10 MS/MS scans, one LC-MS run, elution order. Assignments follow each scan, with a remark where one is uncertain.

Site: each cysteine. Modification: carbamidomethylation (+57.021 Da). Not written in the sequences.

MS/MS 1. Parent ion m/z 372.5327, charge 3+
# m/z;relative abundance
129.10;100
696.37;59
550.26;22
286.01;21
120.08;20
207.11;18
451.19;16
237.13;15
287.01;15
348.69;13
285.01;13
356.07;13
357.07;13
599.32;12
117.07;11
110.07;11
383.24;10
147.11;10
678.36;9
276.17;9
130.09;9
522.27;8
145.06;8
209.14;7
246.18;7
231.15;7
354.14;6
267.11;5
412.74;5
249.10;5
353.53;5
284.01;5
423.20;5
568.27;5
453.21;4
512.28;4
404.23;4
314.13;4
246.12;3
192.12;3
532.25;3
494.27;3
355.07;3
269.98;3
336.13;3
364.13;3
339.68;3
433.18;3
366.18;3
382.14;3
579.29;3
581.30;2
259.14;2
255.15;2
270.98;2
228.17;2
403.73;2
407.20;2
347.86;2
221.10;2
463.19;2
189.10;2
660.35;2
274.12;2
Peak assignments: 110.07 imm(H), 117.07 a2, 120.08 imm(F), 129.10 y1-H2O, 130.09 y1-NH3, 145.06 b2, 147.11 y1, 192.12 y3^2+, 228.17 y2-H2O, 246.18 y2, 259.14 b5^2+, 274.12 b3-H2O, 314.13 internal PSE, 336.13 internal SEH-H2O, 339.68 y6-H2O^2+, 348.69 y6^2+, 353.53 y9^3+, 354.14 internal SEH, 366.18 internal EHV, 383.24 y3, 403.73 y7-H2O^2+, 451.19 internal PSEH, 453.21 internal SEHV, 494.27 y4-H2O, 512.28 y4, 550.26 internal PSEHV, 581.30 y5-H2O, 599.32 y5, 678.36 y6-H2O, 696.37 y6
Peptide: GSFKPSEHVK [99%]

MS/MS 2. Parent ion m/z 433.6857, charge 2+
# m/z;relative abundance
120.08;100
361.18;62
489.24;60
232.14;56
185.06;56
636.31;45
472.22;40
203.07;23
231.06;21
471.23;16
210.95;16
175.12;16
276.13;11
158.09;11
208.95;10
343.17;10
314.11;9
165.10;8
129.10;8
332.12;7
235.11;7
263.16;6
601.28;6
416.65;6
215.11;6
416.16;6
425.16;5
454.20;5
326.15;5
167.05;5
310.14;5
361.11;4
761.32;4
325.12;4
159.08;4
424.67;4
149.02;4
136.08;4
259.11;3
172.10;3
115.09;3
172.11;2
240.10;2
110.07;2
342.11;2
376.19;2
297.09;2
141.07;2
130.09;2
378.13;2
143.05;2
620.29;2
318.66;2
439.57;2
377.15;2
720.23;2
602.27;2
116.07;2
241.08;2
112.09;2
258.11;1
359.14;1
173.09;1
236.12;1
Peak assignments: 112.09 imm(R-NH3), 120.08 imm(F), 158.09 y1-NH3, 175.12 y1, 203.07 a2, 215.11 y2-NH3, 231.06 b2, 232.14 y2, 236.12 y4-H2O^2+, 240.10 internal QE-H2O, 258.11 internal QE, 276.13 internal FQ, 310.14 y5-NH3^2+, 318.66 y5^2+, 343.17 y3-H2O, 361.18 y3, 378.13 b3, 471.23 y4-H2O, 472.22 y4-NH3, 489.24 y4, 636.31 y5
Peptide: DDFQEGR [98%]

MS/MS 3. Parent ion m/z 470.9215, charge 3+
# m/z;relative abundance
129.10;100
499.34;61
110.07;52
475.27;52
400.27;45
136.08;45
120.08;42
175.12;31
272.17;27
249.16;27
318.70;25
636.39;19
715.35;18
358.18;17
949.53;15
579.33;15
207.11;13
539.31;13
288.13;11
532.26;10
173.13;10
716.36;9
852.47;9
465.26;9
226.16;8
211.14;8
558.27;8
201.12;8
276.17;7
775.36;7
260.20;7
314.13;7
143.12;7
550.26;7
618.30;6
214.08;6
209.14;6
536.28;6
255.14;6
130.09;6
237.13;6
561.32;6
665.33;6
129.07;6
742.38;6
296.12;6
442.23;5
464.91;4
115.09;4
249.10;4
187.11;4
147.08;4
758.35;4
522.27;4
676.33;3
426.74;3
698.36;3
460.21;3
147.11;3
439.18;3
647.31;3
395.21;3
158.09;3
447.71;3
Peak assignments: 110.07 imm(H), 120.08 imm(F), 158.09 y1-NH3, 175.12 y1, 209.14 internal HV-CO, 226.16 internal KP, 237.13 internal HV, 255.14 y2-NH3, 272.17 y2, 276.17 internal FK, 296.12 internal PSE-H2O, 314.13 internal PSE, 318.70 y5^2+, 400.27 y3, 426.74 y7^2+, 442.23 internal KPSE, 447.71 b8-H2O^2+, 464.91 precursor-H2O^3+, 475.27 y8^2+, 499.34 y4, 539.31 y9^2+, 550.26 internal PSEHV, 636.39 y5, 775.36 b7, 852.47 y7, 949.53 y8
Peptide: (+42.01)-GSFKPSEHVKPR [99%]

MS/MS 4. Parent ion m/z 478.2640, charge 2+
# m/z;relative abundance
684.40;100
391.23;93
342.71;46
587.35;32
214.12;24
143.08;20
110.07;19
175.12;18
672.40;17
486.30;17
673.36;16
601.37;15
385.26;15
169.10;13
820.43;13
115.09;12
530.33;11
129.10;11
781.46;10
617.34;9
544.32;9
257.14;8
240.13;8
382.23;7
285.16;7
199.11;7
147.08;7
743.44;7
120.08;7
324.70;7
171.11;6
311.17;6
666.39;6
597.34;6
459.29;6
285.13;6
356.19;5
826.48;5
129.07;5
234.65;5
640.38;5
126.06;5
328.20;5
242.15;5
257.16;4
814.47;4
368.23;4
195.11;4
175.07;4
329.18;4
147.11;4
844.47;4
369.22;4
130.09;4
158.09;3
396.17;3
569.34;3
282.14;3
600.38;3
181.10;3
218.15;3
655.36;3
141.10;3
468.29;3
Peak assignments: 147.08 a2, 158.09 y1-NH3, 171.11 internal PT-CO, 175.07 b2, 175.12 y1, 181.10 internal PT-H2O, 195.11 internal PP, 199.11 internal PT, 234.65 y4-H2O^2+, 282.14 internal SPP, 342.71 y6^2+, 368.23 y3-NH3, 382.23 y7-H2O^2+, 385.26 y3, 391.23 y7^2+, 468.29 y4-H2O, 486.30 y4, 569.34 y5-H2O, 587.35 y5, 666.39 y6-H2O, 684.40 y6, 781.46 y7
Peptide: SSPPTTPLR [99%]

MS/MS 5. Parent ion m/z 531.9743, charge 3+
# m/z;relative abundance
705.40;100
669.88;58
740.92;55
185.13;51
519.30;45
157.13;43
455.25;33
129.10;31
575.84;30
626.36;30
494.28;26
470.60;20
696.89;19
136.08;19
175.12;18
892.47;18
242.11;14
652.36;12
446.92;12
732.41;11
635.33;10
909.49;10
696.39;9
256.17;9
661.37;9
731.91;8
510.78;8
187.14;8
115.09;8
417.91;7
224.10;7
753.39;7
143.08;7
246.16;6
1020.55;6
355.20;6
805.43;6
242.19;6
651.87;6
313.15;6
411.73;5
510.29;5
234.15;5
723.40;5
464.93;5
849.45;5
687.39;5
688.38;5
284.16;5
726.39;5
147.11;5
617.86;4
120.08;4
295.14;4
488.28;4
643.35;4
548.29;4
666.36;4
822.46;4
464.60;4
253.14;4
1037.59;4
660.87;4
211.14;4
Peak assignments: 115.09 internal AA-CO, 136.08 imm(Y), 143.08 internal AA, 157.13 a2, 175.12 y1, 185.13 b2, 242.19 internal LK, 246.16 y2, 256.17 b3, 411.73 y7^2+, 446.92 y12^3+, 455.25 y8^2+, 470.60 y13^3+, 494.28 y14^3+, 510.29 y9-H2O^2+, 510.78 y9-NH3^2+, 519.30 y9^2+, 548.29 y4-NH3, 575.84 y10^2+, 626.36 y11^2+, 635.33 y5-NH3, 660.87 y12-H2O^2+, 666.36 b13-NH3^2+, 669.88 y12^2+, 696.39 y13-H2O^2+, 696.89 y13-NH3^2+, 705.40 y13^2+, 731.91 y14-H2O^2+, 732.41 y14-NH3^2+, 740.92 y14^2+, 805.43 y7-NH3, 822.46 y7, 892.47 y8-NH3, 909.49 y8, 1020.55 y9-NH3, 1037.59 y9
Peptide: IAASTLKSGISYRAR [99%]

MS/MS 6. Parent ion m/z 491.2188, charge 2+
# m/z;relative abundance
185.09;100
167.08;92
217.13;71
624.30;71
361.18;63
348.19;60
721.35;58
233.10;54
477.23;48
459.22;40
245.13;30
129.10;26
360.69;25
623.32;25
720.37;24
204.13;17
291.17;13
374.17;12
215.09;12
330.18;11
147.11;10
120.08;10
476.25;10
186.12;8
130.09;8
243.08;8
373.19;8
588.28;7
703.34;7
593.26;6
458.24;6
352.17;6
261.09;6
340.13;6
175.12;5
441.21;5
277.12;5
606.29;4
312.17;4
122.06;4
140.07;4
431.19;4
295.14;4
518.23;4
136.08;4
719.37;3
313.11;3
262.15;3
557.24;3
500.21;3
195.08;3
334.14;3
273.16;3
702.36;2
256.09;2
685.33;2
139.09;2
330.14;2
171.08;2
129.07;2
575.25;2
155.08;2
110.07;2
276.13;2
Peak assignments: 120.08 imm(F), 129.10 y1-H2O, 130.09 y1-NH3, 147.11 y1, 186.12 y2-H2O, 204.13 y2, 217.13 internal PF-CO, 233.10 a2, 243.08 b2-H2O, 245.13 internal PF, 261.09 b2, 273.16 y3-H2O, 277.12 internal FQ(+0.98), 291.17 y3, 330.18 y4-H2O, 334.14 internal FQ(+0.98)G, 340.13 b3-H2O, 348.19 y4, 352.17 y7-H2O^2+, 361.18 y7^2+, 374.17 internal PFQ(+0.98), 431.19 internal PFQ(+0.98)G, 459.22 y5-H2O, 477.23 y5, 518.23 internal PFQ(+0.98)GS, 575.25 internal PFQ(+0.98)GSG, 606.29 y6-H2O, 624.30 y6, 703.34 y7-H2O, 721.35 y7
Peptide: EMPFQ(+0.98)GSGK [55%]; else EMPFQGSGK selected as M+1 [45%]

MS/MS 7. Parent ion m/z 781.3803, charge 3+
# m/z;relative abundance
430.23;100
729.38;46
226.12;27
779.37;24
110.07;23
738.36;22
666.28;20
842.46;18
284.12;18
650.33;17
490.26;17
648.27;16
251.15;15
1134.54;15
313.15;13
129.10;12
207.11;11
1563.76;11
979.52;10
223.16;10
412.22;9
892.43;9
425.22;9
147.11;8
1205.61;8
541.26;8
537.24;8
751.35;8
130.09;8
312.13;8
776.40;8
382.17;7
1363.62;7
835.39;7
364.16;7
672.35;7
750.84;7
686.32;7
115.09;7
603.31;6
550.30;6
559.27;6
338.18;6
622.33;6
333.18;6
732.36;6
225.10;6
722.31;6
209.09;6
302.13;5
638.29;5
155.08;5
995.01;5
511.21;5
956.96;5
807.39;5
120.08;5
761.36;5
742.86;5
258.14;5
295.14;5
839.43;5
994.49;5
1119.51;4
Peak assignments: 110.07 imm(H), 129.10 y1-H2O, 130.09 y1-NH3, 147.11 y1, 155.08 internal PG, 209.09 b2-H2O, 223.16 internal HL-CO, 225.10 internal SH, 226.12 internal PQ, 251.15 internal HL, 258.14 y2-H2O, 284.12 internal EPG, 295.14 internal PQS-H2O, 312.13 internal SSH, 313.15 internal PQS, 333.18 y3, 338.18 internal SHL, 364.16 internal PEH, 412.22 y4-H2O, 425.22 internal SSHL, 430.23 y4, 490.26 y9^2+, 511.21 b5-H2O, 537.24 internal PQSSH, 541.26 y5-H2O, 559.27 y5, 603.31 y11^2+, 638.29 a6, 648.27 b6-H2O, 650.33 internal PQSSHL, 666.28 b6, 729.38 y7, 738.36 y21^3+, 750.84 b14^2+, 761.36 b7-H2O, 779.37 b7, 842.46 y8, 892.43 b17^2+, 956.96 b18^2+, 979.52 y9, 994.49 y19^2+, 1119.51 b11-H2O, 1205.61 y11, 1363.62 b13, 1563.76 y15
Peptide: (+42.01)-SPQSSHLPSSSPEHLGLEPGEK [99%]

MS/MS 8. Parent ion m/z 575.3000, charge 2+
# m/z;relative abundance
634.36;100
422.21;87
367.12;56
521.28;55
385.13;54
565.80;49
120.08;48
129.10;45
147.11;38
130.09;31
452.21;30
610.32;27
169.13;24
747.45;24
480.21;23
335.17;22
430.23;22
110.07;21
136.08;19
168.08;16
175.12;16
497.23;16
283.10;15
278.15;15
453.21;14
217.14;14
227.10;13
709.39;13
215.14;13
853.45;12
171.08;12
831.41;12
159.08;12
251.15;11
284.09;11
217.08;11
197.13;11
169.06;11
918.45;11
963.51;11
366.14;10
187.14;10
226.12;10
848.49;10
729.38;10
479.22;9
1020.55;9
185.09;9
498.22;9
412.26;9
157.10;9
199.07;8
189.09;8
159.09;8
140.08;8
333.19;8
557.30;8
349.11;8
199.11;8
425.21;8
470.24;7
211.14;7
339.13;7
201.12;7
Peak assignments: 129.10 y1-H2O, 130.09 y1-NH3, 147.11 y1, 168.08 b2-H2O, 169.06 b2-NH3, 187.14 internal TI-CO, 189.09 internal DT-CO, 197.13 internal TI-H2O, 199.07 internal DT-H2O, 215.14 internal TI, 217.08 internal DT, 278.15 y2, 283.10 b3-H2O, 284.09 b3-NH3, 335.17 y3, 385.13 b4-NH3, 422.21 y4, 497.23 b5-H2O, 498.22 b5-NH3, 521.28 y5, 565.80 precursor-H2O^2+, 610.32 b6-H2O, 634.36 y6, 709.39 b7-H2O, 747.45 y7, 848.49 y8, 853.45 b9-H2O, 963.51 y9, 1020.55 y10
Peptide: QGDTILVSGMK selected as M+1 [90%]

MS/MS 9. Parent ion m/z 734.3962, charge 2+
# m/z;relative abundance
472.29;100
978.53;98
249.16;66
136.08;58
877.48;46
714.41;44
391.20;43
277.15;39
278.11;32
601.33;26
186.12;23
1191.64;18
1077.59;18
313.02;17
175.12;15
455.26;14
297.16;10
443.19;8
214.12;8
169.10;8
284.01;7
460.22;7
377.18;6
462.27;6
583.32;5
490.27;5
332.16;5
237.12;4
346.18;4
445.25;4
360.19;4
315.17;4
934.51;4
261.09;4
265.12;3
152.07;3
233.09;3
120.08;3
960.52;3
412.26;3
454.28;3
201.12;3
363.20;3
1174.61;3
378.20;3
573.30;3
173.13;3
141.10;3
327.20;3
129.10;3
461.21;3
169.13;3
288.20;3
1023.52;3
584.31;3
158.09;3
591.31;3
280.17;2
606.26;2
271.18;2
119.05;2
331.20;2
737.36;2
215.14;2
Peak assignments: 136.08 imm(Y), 158.09 y1-NH3, 173.13 internal VT-CO, 175.12 y1, 186.12 internal NV-CO, 201.12 internal VT, 214.12 internal NV, 237.12 internal TY-CO, 249.16 a2, 265.12 internal TY, 271.18 y2-NH3, 277.15 b2, 278.11 internal YN, 288.20 y2, 297.16 internal NVT-H2O, 315.17 internal NVT, 360.19 internal TYL-H2O, 363.20 a3, 377.18 internal YNV, 378.20 internal TYL, 391.20 b3, 454.28 y4-H2O, 455.26 y4-NH3, 462.27 a4, 472.29 y4, 490.27 b4, 573.30 b5-H2O, 583.32 y5-H2O, 584.31 y5-NH3, 591.31 b5, 601.33 y5, 714.41 y6, 737.36 b6-NH3, 877.48 y7, 960.52 y8-H2O, 978.53 y8, 1077.59 y9, 1174.61 y10-NH3, 1191.64 y10
Peptide: IYNVTYLEPSLR [99%]

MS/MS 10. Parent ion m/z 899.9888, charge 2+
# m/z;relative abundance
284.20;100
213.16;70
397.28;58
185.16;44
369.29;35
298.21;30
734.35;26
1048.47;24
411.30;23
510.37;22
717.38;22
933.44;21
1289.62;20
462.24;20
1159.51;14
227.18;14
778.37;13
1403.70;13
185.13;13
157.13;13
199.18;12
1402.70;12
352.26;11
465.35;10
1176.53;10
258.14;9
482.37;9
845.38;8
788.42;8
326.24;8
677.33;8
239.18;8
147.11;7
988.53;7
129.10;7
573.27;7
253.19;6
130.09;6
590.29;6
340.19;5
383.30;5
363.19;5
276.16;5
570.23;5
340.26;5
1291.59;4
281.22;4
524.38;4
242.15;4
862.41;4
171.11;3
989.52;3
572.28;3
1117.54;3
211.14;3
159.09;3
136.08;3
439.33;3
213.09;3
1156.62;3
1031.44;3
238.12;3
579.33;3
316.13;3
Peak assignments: 129.10 y1-H2O, 130.09 y1-NH3, 147.11 y1, 157.13 internal AI-CO, 159.09 imm(W), 171.11 internal VA, 185.13 internal AI, 185.16 a2, 199.18 internal II-CO, 213.16 b2, 227.18 internal II, 242.15 internal IQ, 258.14 y2-H2O, 276.16 y2, 284.20 b3, 298.21 internal AII, 316.13 internal WE, 340.26 internal III, 369.29 a4, 397.28 b4, 411.30 internal AIII, 462.24 y3, 482.37 a5, 510.37 b5, 572.28 y4-H2O, 573.27 y4-NH3, 590.29 y4, 677.33 y5, 734.35 y6, 845.38 y7-NH3, 862.41 y7, 933.44 y8, 1031.44 y9-NH3, 1048.47 y9, 1159.51 y10-NH3, 1176.53 y10, 1289.62 y11, 1402.70 y12, 1403.70 y12 isotope
Peptide: LVAIIIQDAQGSQWEK [99%]

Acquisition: The analysed material came from Homo sapiens. Peptides were generated by digestion with trypsin. The method of fragmentation was HCD.